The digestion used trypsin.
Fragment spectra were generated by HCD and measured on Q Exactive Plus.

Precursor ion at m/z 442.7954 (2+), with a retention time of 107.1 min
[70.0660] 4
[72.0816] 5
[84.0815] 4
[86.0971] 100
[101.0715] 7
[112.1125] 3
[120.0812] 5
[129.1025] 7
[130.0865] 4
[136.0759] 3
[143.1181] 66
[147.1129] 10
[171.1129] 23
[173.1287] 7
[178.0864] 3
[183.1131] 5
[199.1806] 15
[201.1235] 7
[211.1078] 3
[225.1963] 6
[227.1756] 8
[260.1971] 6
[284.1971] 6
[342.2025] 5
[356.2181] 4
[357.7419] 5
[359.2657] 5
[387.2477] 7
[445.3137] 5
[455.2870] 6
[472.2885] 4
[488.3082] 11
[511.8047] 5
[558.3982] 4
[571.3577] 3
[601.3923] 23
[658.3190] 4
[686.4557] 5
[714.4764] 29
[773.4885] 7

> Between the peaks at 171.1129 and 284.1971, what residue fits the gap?
Here the gap is 113.0842, a match for leucine or isoleucine (L/I) with its residue mass of 113.0841.

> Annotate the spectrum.
72.0816 Imm-V | 84.0815 Imm-K-NH3 | 86.0971 Imm-L/I | 129.1025 y1-H2O+ | 130.0865 y1-NH3+ | 143.1181 a2+ | 147.1129 y1+ | 171.1129 b2+ | 199.1806 internal-LL-CO | 227.1756 internal-LL | 260.1971 y2+ | 284.1971 b3+ | 342.2025 internal-LEV | 356.2181 internal-LLE | 357.7419 y6++ | 359.2657 y3+ | 455.2870 internal-LLEV | 488.3082 y4+ | 601.3923 y5+ | 714.4764 y6+

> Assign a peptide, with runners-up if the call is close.
* GLLLEVIK [confident, 99%]

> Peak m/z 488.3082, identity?
The peak at m/z 488.3082 belongs to y4+, i.e. the last 4 residues (EVIK), charge 1+.

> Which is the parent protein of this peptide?
Regulatory protein zeste (Dmel\CG3548, Q9W140), residues 77 to 84.

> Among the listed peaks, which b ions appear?
b2 and b3.